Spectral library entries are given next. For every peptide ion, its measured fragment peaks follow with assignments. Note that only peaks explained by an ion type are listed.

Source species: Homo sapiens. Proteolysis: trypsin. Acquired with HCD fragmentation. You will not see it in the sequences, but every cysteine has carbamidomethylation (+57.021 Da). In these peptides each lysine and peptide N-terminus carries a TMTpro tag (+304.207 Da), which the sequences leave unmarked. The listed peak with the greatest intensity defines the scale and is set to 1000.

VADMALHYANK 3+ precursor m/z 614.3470
110.071   1000 (H immonium); 136.075   33 (Y immonium); 223.155   19 (LH-CO internal); 251.150   28 (LH internal); 273.134   65 (HY-CO internal); 301.129   58 (HY internal); 305.216   56 (intact tag); 376.290   23 (a(1)); 404.284   81 (b(1)); 414.212   10 (LHY internal);
451.321   94 (y(1)); 468.765   50 (y(5)^2); 475.321   35 (b(2)); 521.788   70 (b(7)^2); 548.331   11 (y(2)-NH3); 565.364   160 (y(2)); 590.348   263 (b(3)); 603.321   17 (b(8)^2); 619.375   14 (y(3)-NH3); 636.401   289 (y(3));
638.839   10 (b(9)^2); 693.395   18 (a(4)); 721.388   257 (b(4)); 764.432   51 (a(5)); 782.441   14 (y(4)-NH3); 792.425   567 (b(5)); 799.464   234 (y(4)); 877.514   53 (a(6)); 905.509   408 (b(6)); 936.523   58 (y(5));
1042.568   17 (b(7))
How sure: 0.99